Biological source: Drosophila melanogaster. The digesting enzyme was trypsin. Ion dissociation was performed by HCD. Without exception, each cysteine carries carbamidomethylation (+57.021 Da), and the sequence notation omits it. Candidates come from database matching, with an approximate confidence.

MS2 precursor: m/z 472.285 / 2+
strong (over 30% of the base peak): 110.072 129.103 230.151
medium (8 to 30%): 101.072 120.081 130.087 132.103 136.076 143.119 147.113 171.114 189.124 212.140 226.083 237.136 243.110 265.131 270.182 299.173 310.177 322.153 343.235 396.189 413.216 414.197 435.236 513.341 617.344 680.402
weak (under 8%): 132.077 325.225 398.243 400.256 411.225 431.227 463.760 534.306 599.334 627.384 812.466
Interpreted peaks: y1 +I (132.103); y2 +G (189.124); y4 +NQ (431.227); b2 +TK (230.151); b3 +I (343.235); b4 +G (400.256); b5 +I (513.341); b6 +N (627.384); b8 +QG (812.466); y2-H2O (171.114); y3-H2O (299.173); y4-H2O (413.216); y4-NH3 (414.197); b2-H2O (212.140); b3-H2O (325.225); IGIN internal (398.243); Q immonium (101.072)
Putative peptide: TKIGINQGI
Estimated confidence: very high
Alternative assignments: none in contention
Monoisotopic mass: 942.5498 Da | Bond coverage: 7 of 8 | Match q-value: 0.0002 | Protein's organism: Drosophila melanogaster | Precursor neutral mass: 942.555 Da | Order taken from the database: T1-K2